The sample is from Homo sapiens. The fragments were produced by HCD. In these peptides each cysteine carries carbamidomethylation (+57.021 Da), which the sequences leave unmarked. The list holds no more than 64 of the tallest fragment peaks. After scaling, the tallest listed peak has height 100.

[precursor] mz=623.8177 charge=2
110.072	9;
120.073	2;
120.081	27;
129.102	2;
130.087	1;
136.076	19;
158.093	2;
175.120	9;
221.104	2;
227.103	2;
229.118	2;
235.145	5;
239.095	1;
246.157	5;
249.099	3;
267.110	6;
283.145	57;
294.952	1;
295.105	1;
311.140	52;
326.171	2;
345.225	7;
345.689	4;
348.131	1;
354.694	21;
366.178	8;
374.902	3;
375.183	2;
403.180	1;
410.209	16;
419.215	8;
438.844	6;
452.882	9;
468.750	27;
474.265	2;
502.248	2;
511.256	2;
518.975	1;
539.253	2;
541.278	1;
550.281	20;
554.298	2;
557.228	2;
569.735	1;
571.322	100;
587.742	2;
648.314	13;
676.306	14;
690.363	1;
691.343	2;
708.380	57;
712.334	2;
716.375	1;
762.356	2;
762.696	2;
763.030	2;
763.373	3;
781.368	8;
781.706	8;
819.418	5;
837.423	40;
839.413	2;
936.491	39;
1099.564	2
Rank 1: FYVEHPEVAR (prob. 99%)
Precursor error: +5.3 ppm
Matched intensity: 88%
Bonds covered: 9 of 9
Species: Homo sapiens
Neutral mass: 1245.621 Da
Order not shown by the fragments: none
Peak assignments:
| m/z | ion |
|---|---|
| 175.120 | y1+ |
| 246.157 | y2+ |
| 345.225 | y3+ |
| 474.265 | y4+ |
| 571.322 | y5+ |
| 708.380 | y6+ |
| 354.694 | y6++ |
| 837.423 | y7+ |
| 419.215 | y7++ |
| 936.491 | y8+ |
| 468.750 | y8++ |
| 1099.564 | y9+ |
| 550.281 | y9++ |
| 311.140 | b2+ |
| 410.209 | b3+ |
| 539.253 | b4+ |
| 676.306 | b5+ |
| 158.093 | y1-NH3+ |
| 554.298 | y5-NH3+ |
| 690.363 | y6-H2O+ |
| 345.689 | y6-H2O++ |
| 819.418 | y7-H2O+ |
| 541.278 | y9-H2O++ |
| 283.145 | a2+ |
| 511.256 | a4+ |
| 648.314 | a5+ |
| 227.103 | internal-PE |
| 229.118 | internal-VE |
| 249.099 | internal-EH-H2O |
| 267.110 | internal-EH |
| 326.171 | internal-PEV |
| 366.178 | internal-VEH |
| 110.072 | imm(H) |
| 120.081 | imm(F) |
| 136.076 | imm(Y) |